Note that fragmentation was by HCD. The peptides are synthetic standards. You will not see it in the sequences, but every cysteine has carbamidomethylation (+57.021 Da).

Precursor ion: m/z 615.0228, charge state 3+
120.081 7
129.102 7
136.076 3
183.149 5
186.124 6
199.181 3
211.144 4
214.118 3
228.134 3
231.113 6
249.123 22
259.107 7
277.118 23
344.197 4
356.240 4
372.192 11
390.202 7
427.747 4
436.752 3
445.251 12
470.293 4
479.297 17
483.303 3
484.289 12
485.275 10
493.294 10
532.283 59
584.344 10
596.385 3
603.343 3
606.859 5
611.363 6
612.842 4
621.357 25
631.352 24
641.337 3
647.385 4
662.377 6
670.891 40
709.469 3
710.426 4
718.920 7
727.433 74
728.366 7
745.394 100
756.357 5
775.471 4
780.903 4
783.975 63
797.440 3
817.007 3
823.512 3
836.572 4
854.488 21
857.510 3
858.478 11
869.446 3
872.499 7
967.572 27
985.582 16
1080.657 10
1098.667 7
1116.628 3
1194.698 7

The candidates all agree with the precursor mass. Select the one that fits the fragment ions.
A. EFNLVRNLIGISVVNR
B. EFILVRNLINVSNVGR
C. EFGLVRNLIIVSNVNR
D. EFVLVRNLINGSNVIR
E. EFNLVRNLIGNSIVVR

B, which is EFILVRNLINVSNVGR. Matched b and y ions by option: 3 for A, 18 for B, 3 for C, 8 for D and 3 for E.

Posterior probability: 99%
Labelled peaks:
  445.251 y_4
  532.283 y_5
  631.352 y_6
  745.394 y_7
  858.478 y_8
  621.357 y_11²⁺
  670.891 y_12²⁺
  727.433 y_13²⁺
  783.975 y_14²⁺
  857.510 y_15²⁺
  277.118 b_2
  390.202 b_3
  872.499 b_7
  436.752 b_7²⁺
  985.582 b_8
  493.294 b_8²⁺
  1098.667 b_9
  606.859 b_10²⁺
  728.366 y_7-NH3
  612.842 y_11-NH3²⁺
  662.377 y_12-NH3²⁺
  718.920 y_13-NH3²⁺
  259.107 b_2-H2O
  372.192 b_3-H2O
  485.275 b_4-H2O
  584.344 b_5-H2O
  854.488 b_7-H2O
  427.747 b_7-H2O²⁺
  967.572 b_8-H2O
  484.289 b_8-H2O²⁺
  1080.657 b_9-H2O
  1194.698 b_10-H2O
  647.385 b_11-H2O²⁺
  249.123 a_2
  186.124 internal NV-CO
  214.118 internal NV
  228.134 internal NL
  483.303 internal LVRN
  120.081 imm F